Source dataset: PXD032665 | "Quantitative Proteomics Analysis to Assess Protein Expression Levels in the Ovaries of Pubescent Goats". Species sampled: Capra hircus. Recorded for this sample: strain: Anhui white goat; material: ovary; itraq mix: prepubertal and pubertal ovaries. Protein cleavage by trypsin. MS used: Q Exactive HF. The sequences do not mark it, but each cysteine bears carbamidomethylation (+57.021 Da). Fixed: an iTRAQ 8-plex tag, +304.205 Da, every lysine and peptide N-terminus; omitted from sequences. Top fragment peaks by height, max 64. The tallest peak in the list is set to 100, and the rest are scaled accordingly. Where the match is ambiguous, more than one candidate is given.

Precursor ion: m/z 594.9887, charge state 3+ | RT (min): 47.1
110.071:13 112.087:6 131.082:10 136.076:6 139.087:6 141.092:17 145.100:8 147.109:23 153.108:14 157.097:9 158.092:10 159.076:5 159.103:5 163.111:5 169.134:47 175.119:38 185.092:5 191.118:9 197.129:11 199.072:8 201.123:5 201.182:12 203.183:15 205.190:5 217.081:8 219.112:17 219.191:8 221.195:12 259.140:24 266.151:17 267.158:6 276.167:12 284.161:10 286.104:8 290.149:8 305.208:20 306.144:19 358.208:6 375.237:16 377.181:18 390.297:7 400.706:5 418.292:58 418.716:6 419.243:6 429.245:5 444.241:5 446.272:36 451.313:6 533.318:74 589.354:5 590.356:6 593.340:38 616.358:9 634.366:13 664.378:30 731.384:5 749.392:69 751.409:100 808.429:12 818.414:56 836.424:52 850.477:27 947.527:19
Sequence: LDTDSPVSAFAVTR - 0.99
Modifications: only the fixed ones; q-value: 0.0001; Order not shown by the fragments: none
Fragment assignments:
175.12 y1 +R
276.17 y2 +T
375.24 y3 +V
446.27 y4 +A
593.34 y5 +F
664.38 y6 +A
751.41 y7 +S
850.48 y8 +V
947.53 y9 +P
418.29 b1 +L
533.32 b2 +D
634.37 b3 +T
749.39 b4 +D
836.42 b5 +S
158.09 y1-NH3
259.14 y2-NH3
358.21 y3-NH3
429.25 y4-NH3
616.36 b3-H2O
731.38 b4-H2O
818.41 b5-H2O
390.30 a1
808.43 a5
131.08 int. SA-CO
157.10 int. SP-CO
159.08 int. SA
169.13 int. PV-CO
185.09 int. SP
191.12 int. AF-CO
197.13 int. PV
199.07 int. DT-H2O
201.12 int. VT
217.08 int. DT
219.11 int. AF
266.15 int. SPV-H2O
284.16 int. SPV
290.15 int. AFA
306.14 int. SAF
377.18 int. SAFA
112.09 immonium R-NH3